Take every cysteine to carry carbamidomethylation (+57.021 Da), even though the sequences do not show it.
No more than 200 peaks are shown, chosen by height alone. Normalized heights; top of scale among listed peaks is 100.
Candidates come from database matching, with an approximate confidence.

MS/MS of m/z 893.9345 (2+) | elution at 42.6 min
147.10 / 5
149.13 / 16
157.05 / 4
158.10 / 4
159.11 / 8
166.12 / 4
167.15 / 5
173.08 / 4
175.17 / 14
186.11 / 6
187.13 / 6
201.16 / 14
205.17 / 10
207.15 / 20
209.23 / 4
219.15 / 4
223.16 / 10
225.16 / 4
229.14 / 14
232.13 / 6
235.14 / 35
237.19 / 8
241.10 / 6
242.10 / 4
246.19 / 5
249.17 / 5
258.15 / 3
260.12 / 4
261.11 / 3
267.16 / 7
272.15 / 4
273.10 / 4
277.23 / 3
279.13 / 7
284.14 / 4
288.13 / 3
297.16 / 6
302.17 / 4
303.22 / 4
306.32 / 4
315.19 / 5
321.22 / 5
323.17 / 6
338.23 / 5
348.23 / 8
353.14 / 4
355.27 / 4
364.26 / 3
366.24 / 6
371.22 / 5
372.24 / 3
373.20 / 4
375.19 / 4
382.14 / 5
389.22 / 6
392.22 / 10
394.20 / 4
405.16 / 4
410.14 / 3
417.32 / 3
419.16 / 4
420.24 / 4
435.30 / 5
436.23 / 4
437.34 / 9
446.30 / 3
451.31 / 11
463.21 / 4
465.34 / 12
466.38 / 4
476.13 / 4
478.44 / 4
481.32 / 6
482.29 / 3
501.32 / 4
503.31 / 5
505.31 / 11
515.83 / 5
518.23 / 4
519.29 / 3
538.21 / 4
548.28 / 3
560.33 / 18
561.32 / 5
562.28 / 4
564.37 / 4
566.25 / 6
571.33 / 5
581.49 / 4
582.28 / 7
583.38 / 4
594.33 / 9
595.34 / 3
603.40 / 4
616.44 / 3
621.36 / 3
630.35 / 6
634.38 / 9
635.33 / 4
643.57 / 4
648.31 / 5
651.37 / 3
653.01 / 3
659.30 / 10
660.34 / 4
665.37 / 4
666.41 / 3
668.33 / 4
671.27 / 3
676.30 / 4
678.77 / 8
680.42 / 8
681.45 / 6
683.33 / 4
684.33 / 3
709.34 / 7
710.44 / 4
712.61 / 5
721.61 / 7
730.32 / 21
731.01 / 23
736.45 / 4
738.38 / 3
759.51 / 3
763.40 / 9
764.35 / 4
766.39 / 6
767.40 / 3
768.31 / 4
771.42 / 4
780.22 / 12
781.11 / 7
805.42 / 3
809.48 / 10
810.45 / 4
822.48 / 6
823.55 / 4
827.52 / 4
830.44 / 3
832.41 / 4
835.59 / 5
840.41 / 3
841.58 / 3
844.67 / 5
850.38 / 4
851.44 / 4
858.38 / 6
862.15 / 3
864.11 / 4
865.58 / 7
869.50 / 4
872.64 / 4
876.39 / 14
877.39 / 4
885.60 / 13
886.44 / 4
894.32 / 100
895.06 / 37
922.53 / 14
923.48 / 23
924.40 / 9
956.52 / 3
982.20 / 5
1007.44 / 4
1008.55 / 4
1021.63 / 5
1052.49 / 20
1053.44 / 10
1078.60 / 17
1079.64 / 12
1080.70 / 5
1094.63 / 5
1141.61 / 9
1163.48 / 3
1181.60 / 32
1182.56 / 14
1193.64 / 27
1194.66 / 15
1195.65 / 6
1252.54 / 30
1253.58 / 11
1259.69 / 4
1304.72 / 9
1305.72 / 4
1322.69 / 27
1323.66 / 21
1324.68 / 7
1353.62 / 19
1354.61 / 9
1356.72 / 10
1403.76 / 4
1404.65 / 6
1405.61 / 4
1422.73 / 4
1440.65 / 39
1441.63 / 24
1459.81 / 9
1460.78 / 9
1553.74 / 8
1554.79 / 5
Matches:
* VEVHEDGVLENDIYR (prob. 99%)
PTMs: none | Formula: C77H119N21O28 | Backbone bonds with an ion: 12 of 14 | Neutral mass: 1785.854 Da
Ion assignments: y1 175.17 | y2 338.23 | y3 451.31 | y5 680.42 | y6 809.48 | y7 922.53 | y8 1021.63 | y9 1078.60 | y10 1193.64 | y11 1322.69 | y12 1459.81 | y12(2+) 730.32 | y13(2+) 780.22 | b2 229.14 | b4 465.34 | b5 594.33 | b6 709.34 | b7 766.39 | y1-17 158.10 | y2-17 321.22 | a2 201.16 | a4 437.34 | b4 M+1 466.38 | b5 M+1 595.34 | b6 M+1 710.44 | b7 M+1 767.40 | y6 M+1 810.45 | y9 M+1 1079.64 | y10 M+1 1194.66 | y11 M+1 1323.66 | y12 M+1 1460.78

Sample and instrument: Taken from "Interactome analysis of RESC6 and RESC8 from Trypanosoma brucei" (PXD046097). The specimen is from Trypanosoma brucei. Sample conditions: strain: procyclic form 29-13; material: mitochondrial extract; extract: streptavidin pulldown of biotinylated proteins; genotype: RESC6-TurboID, RESC14 RNAi. Proteolysis was carried out with trypsin. Acquisition details: instrument Orbitrap Fusion Lumos, fragmentation HCD. Fragments were measured at unit resolution, so match them within 0.5 m/z.